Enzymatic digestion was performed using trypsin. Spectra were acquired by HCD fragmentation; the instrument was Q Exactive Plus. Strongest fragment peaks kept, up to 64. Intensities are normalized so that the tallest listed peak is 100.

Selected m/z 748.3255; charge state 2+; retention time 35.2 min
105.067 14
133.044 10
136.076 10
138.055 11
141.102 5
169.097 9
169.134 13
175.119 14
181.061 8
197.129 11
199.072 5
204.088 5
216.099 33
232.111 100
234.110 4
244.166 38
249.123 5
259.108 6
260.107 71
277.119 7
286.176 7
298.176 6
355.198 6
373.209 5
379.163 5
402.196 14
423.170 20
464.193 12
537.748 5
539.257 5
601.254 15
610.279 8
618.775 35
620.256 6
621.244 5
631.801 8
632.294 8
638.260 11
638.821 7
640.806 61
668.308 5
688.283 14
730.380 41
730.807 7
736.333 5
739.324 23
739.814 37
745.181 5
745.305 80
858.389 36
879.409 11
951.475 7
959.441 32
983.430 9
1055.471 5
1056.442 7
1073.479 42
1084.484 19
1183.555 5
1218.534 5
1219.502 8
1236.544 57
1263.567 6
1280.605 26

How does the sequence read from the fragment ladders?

The precursor ion (m/z 748.3255, charge 2+) has a neutral mass of 1494.636 Da.

The y ions, taken from the C-terminus, build up from water plus a proton (19.018):
y1 175.119: +156.101 = R
y3 464.193: +289.074 = a gap consistent with C(+57.02) + E
y4 601.254: +137.061 = H
y5 688.283: +87.029 = S
y6 745.305: +57.022 = G
y7 858.389: +113.084 = L/I
y8 959.441: +101.052 = T
y9 1073.479: +114.038 = N
y10 1236.544: +163.065 = Y
From the end of the y ladder to the whole peptide (MH+): 259.10 = a gap consistent with C(+57.02) + V, or M + Q

b-ion series, N-terminus onward, starting at 1.007 (a proton):
b2 260.107: +259.100 = a gap consistent with C(+57.02) + V, or M + Q
b3 423.170: +163.063 = Y
b5 638.260: +215.090 = a gap consistent with N + T, or Q + S

Reading, N- to C-terminus: [259.100 Da]YNTLGSH[289.074 Da]R (unresolved stretches are given as masses). I and L are not distinguished.

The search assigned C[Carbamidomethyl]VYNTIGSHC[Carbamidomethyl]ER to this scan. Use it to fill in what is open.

259.100 Da is C[Carbamidomethyl]V, whose residues add up to 259.099.
289.074 Da is C[Carbamidomethyl]E, whose residues add up to 289.073.
The peptide's calculated mass is 1494.634 Da.

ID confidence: near certain
Identified fragments:
m/z 232.111: a2
m/z 745.305: y6
m/z 260.107: b2
m/z 1236.544: y10
m/z 1073.479: y9
m/z 739.814: parent-NH3++
m/z 858.389: y7
m/z 618.775: y10++
m/z 216.099: internal NT
m/z 959.441: y8
m/z 739.324: parent-H2O++
m/z 423.170: b3
m/z 601.254: y4
m/z 175.119: y1
m/z 688.283: y5
m/z 464.193: y3
m/z 638.260: b5
m/z 136.076: imm Y
m/z 133.044: a1
m/z 620.256: b5-H2O
m/z 668.308: y11++
m/z 1055.471: y9-H2O
m/z 379.163: internal YNT
m/z 1218.534: y10-H2O